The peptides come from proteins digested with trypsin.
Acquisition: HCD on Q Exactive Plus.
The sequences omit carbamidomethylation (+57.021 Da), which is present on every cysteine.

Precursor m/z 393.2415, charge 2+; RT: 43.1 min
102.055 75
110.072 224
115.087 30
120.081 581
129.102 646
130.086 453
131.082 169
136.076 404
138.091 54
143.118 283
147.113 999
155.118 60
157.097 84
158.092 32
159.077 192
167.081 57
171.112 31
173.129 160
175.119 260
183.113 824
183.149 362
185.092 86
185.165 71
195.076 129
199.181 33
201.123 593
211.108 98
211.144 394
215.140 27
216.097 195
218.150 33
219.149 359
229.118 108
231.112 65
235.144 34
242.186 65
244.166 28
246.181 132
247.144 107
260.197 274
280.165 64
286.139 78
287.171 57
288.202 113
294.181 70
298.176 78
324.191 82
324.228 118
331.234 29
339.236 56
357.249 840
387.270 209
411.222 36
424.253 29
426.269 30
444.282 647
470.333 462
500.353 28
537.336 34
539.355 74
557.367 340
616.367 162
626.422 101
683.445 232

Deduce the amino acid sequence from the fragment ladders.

The neutral mass calculated from the precursor m/z 393.2415 and charge 2+ is 784.468 Da.

We read the y series from the C-terminus, starting from water plus a proton (19.018):
y1 147.113: +128.095 = K
y2 260.197: +113.084 = L/I
y3 357.249: +97.052 = P
y4 444.282: +87.033 = S
y5 557.367: +113.085 = L/I
MH+ minus the last y ion: 228.11 = a gap that fits D + L/I, or E + V, or M + P (order open)

Combined: [228.11 Da]LSPLK. These steps give only the mass of each gap. Read L as L or I.

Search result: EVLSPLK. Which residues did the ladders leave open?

EV weighs 228.111, for the gap of 228.11.
Its calculated mass is 784.469 Da, and the precursor gives 784.468.

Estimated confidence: confident
Fragment ions:
147.113: y1
260.197: y2
357.249: y3
444.282: y4
557.367: y5
229.118: b2
129.102: y1-18
130.086: y1-17
242.186: y2-18
339.236: y3-18
426.269: y4-18
539.355: y5-18
211.108: b2-18
324.191: b3-18
411.222: b4-18
102.055: a1
201.123: a2
280.165: int(LSP-18)
298.176: int(LSP)